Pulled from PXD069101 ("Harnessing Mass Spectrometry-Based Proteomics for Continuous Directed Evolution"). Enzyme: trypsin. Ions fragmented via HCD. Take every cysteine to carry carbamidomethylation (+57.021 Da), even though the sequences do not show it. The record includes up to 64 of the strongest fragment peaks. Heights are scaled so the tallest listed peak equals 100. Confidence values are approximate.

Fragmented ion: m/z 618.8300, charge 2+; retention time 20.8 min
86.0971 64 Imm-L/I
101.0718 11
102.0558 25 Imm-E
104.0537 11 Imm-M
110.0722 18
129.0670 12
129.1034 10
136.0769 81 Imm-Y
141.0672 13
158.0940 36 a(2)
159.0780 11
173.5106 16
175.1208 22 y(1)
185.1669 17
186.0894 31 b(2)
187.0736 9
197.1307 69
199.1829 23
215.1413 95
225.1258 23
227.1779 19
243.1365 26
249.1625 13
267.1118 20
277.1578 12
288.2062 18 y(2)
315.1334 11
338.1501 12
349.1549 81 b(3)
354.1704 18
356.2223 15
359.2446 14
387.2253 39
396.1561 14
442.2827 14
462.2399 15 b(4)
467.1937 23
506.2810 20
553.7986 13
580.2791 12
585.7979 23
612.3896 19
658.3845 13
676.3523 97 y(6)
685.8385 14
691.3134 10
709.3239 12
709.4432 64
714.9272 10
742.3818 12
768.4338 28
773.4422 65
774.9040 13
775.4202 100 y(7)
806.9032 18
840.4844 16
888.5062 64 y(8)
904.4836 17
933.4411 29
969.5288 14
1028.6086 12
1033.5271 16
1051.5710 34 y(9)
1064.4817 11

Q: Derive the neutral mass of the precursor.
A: That works out to 1235.645 Da: (m/z − 1.00728) × 2.

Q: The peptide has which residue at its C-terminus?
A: Arginine, R.

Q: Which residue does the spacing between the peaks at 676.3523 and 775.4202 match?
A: The spacing comes out at 99.0679. That corresponds to valine (V), residue mass 99.0684.

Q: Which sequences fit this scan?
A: NAYLVGAMELR - 0.99

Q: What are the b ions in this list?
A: b2, b3 and b4.